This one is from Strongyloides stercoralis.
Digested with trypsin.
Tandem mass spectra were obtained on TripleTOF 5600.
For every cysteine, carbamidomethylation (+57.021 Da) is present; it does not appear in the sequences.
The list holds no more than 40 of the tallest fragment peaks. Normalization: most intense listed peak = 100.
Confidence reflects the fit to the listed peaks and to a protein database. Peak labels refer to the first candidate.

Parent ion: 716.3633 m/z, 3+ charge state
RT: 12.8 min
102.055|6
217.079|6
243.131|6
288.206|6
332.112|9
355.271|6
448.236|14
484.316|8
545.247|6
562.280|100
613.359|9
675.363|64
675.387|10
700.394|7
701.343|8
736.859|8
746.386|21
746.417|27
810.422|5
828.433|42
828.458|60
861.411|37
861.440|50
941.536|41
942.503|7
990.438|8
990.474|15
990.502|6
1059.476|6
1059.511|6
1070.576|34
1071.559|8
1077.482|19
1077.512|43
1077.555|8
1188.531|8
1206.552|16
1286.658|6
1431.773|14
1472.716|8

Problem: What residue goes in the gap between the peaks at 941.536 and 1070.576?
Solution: The observed gap, 129.040, agrees with the residue mass of glutamate (E), 129.043.

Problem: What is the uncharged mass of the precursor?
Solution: The expression (m/z − 1.00728) × 3 evaluates to 2146.068 Da.

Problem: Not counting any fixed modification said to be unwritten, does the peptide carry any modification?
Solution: No modifications to list.

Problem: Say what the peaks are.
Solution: y2 +LR = 288.206, y3 +C = 448.236, y4 +N = 562.280, y5 +I = 675.363, y6 +A = 746.417, y7 +D = 861.440, y8 +E = 990.474, y9 +S = 1077.512, y10 +E = 1206.552, b3 +KLL = 355.271, b4 +E = 484.316, b5 +E = 613.359, b6 +S = 700.394, b7 +Q = 828.458, b8 +I = 941.536, b9 +E = 1070.576, b11 +SE = 1286.658, b12(2+) +D = 701.343, b13 +A = 1472.716, b13(2+) = 736.859, y4-NH3 = 545.247, y9-H2O = 1059.476, y10-H2O = 1188.531, int(SED) = 332.112, E immonium = 102.055

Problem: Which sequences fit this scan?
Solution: KLLEESQIESEDAINCLR, probability 99%